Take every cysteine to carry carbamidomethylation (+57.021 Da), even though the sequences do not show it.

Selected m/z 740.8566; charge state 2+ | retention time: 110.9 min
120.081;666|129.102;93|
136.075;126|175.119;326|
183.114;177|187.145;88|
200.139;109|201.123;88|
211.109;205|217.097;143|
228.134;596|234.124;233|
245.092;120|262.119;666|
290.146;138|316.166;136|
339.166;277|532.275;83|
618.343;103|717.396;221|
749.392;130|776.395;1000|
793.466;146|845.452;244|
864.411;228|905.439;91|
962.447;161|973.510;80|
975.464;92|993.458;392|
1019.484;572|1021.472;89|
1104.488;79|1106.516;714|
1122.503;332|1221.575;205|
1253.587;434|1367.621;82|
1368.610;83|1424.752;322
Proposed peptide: INFSGGEPFLQ[Deamidated]DR, confident
Formula: C66H97N17O22
Monoisotopic mass: 1479.6994 Da
Precursor mass error: -0.5 ppm
Intensity explained: 60%
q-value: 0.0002
Protein match: S-adenosylmethionine-dependent nucleotide dehydratase RSAD2 (RSAD2, Q8WXG1)
Protein's organism: Homo sapiens
Neutral mass: 1479.699 Da
Fragment annotation:
ion	m/z
y1	175.119
y2	290.146
y4	532.275
y6	776.395
y7	905.439
y8	962.447
y9	1019.484
y10	1106.516
y11	1253.587
y12	1367.621
b2	228.134
b2-NH3	211.109
a2	200.139
internal NF-CO	234.124
internal NF	262.119
imm. F	120.081

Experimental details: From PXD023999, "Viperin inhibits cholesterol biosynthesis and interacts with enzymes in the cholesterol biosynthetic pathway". Sample species: Homo sapiens. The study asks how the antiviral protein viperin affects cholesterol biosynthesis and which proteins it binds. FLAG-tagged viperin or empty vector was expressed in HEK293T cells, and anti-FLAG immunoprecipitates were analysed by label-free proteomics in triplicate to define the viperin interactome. Recorded for this sample: strain: HEK293T; material: cells; genotype: 3x-FLAG-viperin overexpression; treatment: anti-FLAG pull-down; extract: anti-FLAG immunoprecipitation. Proteolysis was carried out with trypsin. The spectra come from Orbitrap Fusion, and fragmentation was by HCD.